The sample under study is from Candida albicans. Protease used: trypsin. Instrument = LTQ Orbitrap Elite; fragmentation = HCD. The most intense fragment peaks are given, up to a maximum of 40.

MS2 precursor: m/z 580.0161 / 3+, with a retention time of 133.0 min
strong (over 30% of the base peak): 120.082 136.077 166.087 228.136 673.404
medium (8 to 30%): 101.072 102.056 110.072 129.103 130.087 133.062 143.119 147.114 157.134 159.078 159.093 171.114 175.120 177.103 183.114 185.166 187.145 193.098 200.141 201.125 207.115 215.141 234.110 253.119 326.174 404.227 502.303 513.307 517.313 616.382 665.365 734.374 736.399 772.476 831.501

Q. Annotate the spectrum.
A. 175.120 y_1 +R, 404.227 y_3 +TQ, 517.313 y_4 +I, 616.382 y_5 +V, 673.404 y_6 +G, 772.476 y_7 +V, 215.141 b_2 +TL, 513.307 b_5 +AQV, 187.145 a_2, 101.072 imm Q

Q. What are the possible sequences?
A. TLAQVVGPSIVGVITQR
Confidence: firm, 99%

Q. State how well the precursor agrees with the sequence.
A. From the calculated m/z, 580.0122, an error of +6.7 ppm follows.

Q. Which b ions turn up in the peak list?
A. b2 and b5.